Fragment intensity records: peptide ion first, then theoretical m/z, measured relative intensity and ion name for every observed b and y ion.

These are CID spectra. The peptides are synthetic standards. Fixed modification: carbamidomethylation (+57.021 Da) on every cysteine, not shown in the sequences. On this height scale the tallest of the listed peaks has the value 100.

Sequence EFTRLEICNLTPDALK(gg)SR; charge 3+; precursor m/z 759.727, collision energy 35
Peak: 262.151 / 2 [y2+],
Peak: 450.749 / 37 [y7++],
Peak: 501.272 / 11 [y8++],
Peak: 504.289 / 8 [y3+],
Peak: 525.258 / 2 [b8++],
Peak: 534.267 / 1 [b4+],
Peak: 582.279 / 14 [b9++],
Peak: 614.836 / 2 [y10++],
Peak: 617.373 / 8 [y4+],
Peak: 638.821 / 35 [b10++],
Peak: 647.351 / 2 [b5+],
Peak: 688.410 / 10 [y5+],
Peak: 689.345 / 42 [b11++],
Peak: 694.851 / 4 [y11++],
Peak: 737.872 / 3 [b12++],
Peak: 751.393 / 3 [y12++],
Peak: 776.394 / 4 [b6+],
Peak: 803.437 / 7 [y6+],
Peak: 830.904 / 2 [b14++],
Peak: 872.457 / 2 [y14++],
Peak: 887.446 / 1 [b15++],
Peak: 889.478 / 9 [b7+],
Peak: 900.490 / 100 [y7+],
Peak: 1001.537 / 25 [y8+],
Peak: 1008.515 / 2 [b16++],
Peak: 1049.508 / 4 [b8+],
Peak: 1114.621 / 1 [y9+],
Peak: 1163.551 / 5 [b9+],
Peak: 1228.664 / 1 [y10+],
Peak: 1276.635 / 5 [b10+],
Peak: 1377.683 / 12 [b11+]

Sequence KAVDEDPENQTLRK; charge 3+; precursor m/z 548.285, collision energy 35
Peak: 299.208 / 1 [b3+],
Peak: 380.227 / 9 [y6++],
Peak: 414.235 / 4 [b4+],
Peak: 416.298 / 3 [y3+],
Peak: 493.275 / 100 [y8++],
Peak: 499.725 / 1 [b9++],
Peak: 517.346 / 7 [y4+],
Peak: 563.754 / 2 [b10++],
Peak: 615.310 / 11 [y10++],
Peak: 645.404 / 2 [y5+],
Peak: 658.304 / 39 [b6+],
Peak: 672.823 / 7 [y11++],
Peak: 722.357 / 14 [y12++],
Peak: 748.871 / 5 [b13++],
Peak: 757.876 / 35 [y13++],
Peak: 759.447 / 4 [y6+],
Peak: 884.400 / 4 [b8+],
Peak: 985.543 / 2 [y8+]

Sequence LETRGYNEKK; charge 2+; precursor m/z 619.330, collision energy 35
Peak: 243.134 / 7 [b2+],
Peak: 275.208 / 25 [y2+],
Peak: 360.687 / 6 [b6++],
Peak: 404.250 / 3 [y3+],
Peak: 417.709 / 2 [b7++],
Peak: 482.230 / 4 [b8++],
Peak: 498.267 / 80 [y8++],
Peak: 500.283 / 18 [b4+],
Peak: 518.293 / 4 [y4+],
Peak: 546.278 / 15 [b9++],
Peak: 557.304 / 2 [b5+],
Peak: 562.788 / 10 [y9++],
Peak: 681.357 / 2 [y5+],
Peak: 720.367 / 11 [b6+],
Peak: 738.378 / 7 [y6+],
Peak: 834.410 / 12 [b7+],
Peak: 963.453 / 100 [b8+],
Peak: 1091.548 / 52 [b9+]

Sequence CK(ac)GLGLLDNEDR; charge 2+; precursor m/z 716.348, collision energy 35
Peak: 290.146 / 1 [y2+],
Peak: 331.143 / 6 [b2+],
Peak: 388.165 / 9 [b3+],
Peak: 419.188 / 100 [y3+],
Peak: 501.249 / 7 [b4+],
Peak: 533.231 / 7 [y4+],
Peak: 558.270 / 2 [b5+],
Peak: 636.333 / 1 [y11++],
Peak: 648.258 / 12 [y5+],
Peak: 671.354 / 7 [b6+],
Peak: 761.342 / 16 [y6+],
Peak: 784.439 / 4 [b7+],
Peak: 874.427 / 5 [y7+],
Peak: 899.466 / 4 [b8+],
Peak: 931.448 / 29 [y8+],
Peak: 1013.508 / 78 [b9+],
Peak: 1044.532 / 4 [y9+],
Peak: 1101.553 / 25 [y10+],
Peak: 1257.578 / 5 [b11+]

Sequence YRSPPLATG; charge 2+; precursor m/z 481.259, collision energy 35
Peak: 177.087 / 14 [y2+],
Peak: 248.124 / 3 [y3+],
Peak: 320.172 / 3 [b2+],
Peak: 393.219 / 6 [b7++],
Peak: 407.204 / 2 [b3+],
Peak: 443.743 / 100 [b8++],
Peak: 458.261 / 2 [y5+],
Peak: 642.346 / 3 [y7+],
Peak: 714.393 / 11 [b6+],
Peak: 785.430 / 36 [b7+]

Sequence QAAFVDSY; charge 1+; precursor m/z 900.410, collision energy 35
Peak: 269.113 / 3 [y2+],
Peak: 271.140 / 9 [b3+],
Peak: 384.140 / 9 [y3+],
Peak: 418.208 / 40 [b4+],
Peak: 483.209 / 17 [y4+],
Peak: 517.277 / 68 [b5+],
Peak: 630.277 / 63 [y5+],
Peak: 632.304 / 78 [b6+],
Peak: 701.314 / 100 [y6+],
Peak: 719.336 / 100 [b7+],
Peak: 772.351 / 2 [y7+]

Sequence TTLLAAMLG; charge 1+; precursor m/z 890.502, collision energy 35
Peak: 500.308 / 3 [b5+],
Peak: 571.345 / 9 [b6+],
Peak: 688.406 / 2 [y7+],
Peak: 702.385 / 35 [b7+],
Peak: 815.470 / 100 [b8+]

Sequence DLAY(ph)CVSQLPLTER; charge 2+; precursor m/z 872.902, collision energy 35
Peak: 304.162 / 2 [y2+],
Peak: 405.209 / 7 [y3+],
Peak: 518.293 / 2 [y4+],
Peak: 543.185 / 5 [b4+],
Peak: 615.346 / 100 [y5+],
Peak: 703.216 / 3 [b5+],
Peak: 723.328 / 4 [y11++],
Peak: 728.430 / 57 [y6+],
Peak: 758.847 / 3 [y12++],
Peak: 802.284 / 20 [b6+],
Peak: 815.389 / 2 [y13++],
Peak: 856.489 / 10 [y7+],
Peak: 889.316 / 3 [b7+],
Peak: 943.521 / 28 [y8+],
Peak: 1017.375 / 27 [b8+],
Peak: 1042.589 / 6 [y9+],
Peak: 1130.459 / 71 [b9+],
Peak: 1202.620 / 10 [y10+],
Peak: 1227.512 / 2 [b10+],
Peak: 1340.596 / 8 [b11+],
Peak: 1441.643 / 3 [b12+],
Peak: 1445.649 / 3 [y11+],
Peak: 1570.686 / 3 [b13+]

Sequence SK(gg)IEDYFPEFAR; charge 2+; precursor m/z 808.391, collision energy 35
Peak: 246.156 / 2 [y2+],
Peak: 330.177 / 12 [b2+],
Peak: 393.224 / 6 [y3+],
Peak: 425.701 / 3 [b6++],
Peak: 443.261 / 20 [b3+],
Peak: 522.267 / 4 [y4+],
Peak: 572.304 / 11 [b4+],
Peak: 619.320 / 100 [y5+],
Peak: 643.806 / 4 [y10++],
Peak: 687.331 / 15 [b5+],
Peak: 721.335 / 2 [b11++],
Peak: 764.875 / 7 [y11++],
Peak: 766.388 / 44 [y6+],
Peak: 850.394 / 20 [b6+],
Peak: 929.452 / 30 [y7+],
Peak: 997.463 / 60 [b7+],
Peak: 1044.479 / 29 [y8+],
Peak: 1094.515 / 3 [b8+],
Peak: 1173.521 / 48 [y9+],
Peak: 1223.558 / 4 [b9+],
Peak: 1286.605 / 47 [y10+],
Peak: 1370.626 / 6 [b10+],
Peak: 1441.663 / 4 [b11+]